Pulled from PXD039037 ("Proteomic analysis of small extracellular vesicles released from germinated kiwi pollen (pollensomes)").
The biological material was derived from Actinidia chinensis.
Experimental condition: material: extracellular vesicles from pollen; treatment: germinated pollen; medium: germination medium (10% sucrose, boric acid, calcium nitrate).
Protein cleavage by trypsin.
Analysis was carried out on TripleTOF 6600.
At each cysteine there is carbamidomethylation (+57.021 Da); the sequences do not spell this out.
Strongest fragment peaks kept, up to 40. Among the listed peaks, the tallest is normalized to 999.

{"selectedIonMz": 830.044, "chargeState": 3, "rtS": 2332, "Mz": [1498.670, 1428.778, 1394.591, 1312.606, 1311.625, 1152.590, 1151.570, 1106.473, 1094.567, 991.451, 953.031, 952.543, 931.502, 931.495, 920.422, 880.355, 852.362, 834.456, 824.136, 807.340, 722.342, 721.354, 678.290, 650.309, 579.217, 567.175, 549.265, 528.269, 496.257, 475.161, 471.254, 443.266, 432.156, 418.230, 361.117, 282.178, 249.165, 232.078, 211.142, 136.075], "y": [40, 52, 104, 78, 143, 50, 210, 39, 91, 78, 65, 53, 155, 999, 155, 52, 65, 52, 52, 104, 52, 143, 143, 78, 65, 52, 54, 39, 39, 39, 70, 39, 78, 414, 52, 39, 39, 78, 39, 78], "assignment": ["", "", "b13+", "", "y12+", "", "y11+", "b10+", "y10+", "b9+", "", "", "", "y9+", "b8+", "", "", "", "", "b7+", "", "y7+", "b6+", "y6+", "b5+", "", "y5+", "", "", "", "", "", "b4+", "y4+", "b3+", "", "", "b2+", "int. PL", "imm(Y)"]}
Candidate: ACEAFVELADACGYPLATMP[Oxidation]SAK
Certainty: moderate
Other contenders: ACEAFVELADACGYPLATM[Oxidation]PSAK, very weak
Neutral mass: 2487.110 Da